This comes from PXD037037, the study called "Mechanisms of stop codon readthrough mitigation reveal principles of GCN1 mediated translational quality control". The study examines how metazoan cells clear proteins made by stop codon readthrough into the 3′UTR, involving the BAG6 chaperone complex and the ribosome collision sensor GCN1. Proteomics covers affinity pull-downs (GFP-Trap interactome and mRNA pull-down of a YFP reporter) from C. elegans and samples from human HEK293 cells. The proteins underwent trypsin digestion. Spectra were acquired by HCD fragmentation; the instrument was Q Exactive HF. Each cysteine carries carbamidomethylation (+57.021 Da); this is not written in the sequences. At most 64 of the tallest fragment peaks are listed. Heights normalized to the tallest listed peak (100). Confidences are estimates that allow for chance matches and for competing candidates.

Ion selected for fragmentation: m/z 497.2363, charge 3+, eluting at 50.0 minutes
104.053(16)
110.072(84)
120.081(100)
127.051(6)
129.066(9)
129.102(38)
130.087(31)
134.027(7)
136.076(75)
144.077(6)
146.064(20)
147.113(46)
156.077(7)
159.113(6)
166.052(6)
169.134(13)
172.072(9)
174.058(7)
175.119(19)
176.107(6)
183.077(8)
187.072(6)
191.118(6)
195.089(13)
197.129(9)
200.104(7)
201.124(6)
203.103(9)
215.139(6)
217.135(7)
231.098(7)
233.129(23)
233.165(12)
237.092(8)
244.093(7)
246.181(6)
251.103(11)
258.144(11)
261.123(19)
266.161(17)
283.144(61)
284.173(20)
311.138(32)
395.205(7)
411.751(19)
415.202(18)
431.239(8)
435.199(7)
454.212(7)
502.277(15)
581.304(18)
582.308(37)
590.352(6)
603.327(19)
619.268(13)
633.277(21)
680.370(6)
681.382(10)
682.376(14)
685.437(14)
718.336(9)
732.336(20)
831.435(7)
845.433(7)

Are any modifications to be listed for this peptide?
No, nothing to report.

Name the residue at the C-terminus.
Lysine (K).

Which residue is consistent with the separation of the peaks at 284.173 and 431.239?
That is a gap of 147.066, so it matches phenylalanine (F) (residue mass 147.068).

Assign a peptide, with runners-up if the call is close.
NGETEQDITAFHK
Probability correct: 99%

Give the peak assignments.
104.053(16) ?
110.072(84) imm H
120.081(100) imm F
127.051(6) ?
129.066(9) ?
129.102(38) y1-H2O
130.087(31) y1-NH3
134.027(7) ?
136.076(75) ?
144.077(6) a2
146.064(20) ?
147.113(46) y1
156.077(7) ?
159.113(6) ?
166.052(6) ?
169.134(13) ?
172.072(9) b2
174.058(7) ?
175.119(19) ?
176.107(6) ?
183.077(8) ?
187.072(6) ?
191.118(6) ?
195.089(13) ?
197.129(9) ?
200.104(7) ?
201.124(6) ?
203.103(9) ?
215.139(6) ?
217.135(7) ?
231.098(7) ?
233.129(23) ?
233.165(12) ?
237.092(8) ?
244.093(7) ?
246.181(6) ?
251.103(11) ?
258.144(11) ?
261.123(19) ?
266.161(17) y2-H2O
283.144(61) ?
284.173(20) y2
311.138(32) ?
395.205(7) ?
411.751(19) ?
415.202(18) ?
431.239(8) y3
435.199(7) ?
454.212(7) ?
502.277(15) y4
581.304(18) ?
582.308(37) ?
590.352(6) ?
603.327(19) y5
619.268(13) ?
633.277(21) ?
680.370(6) ?
681.382(10) ?
682.376(14) ?
685.437(14) ?
718.336(9) ?
732.336(20) ?
831.435(7) y7
845.433(7) ?

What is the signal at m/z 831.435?
Identity of m/z 831.435: y7 - the last 7 residues (DITAFHK), charge 1+.

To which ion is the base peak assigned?
Peak at m/z 120.081, assigned imm F: the immonium ion of phenylalanine.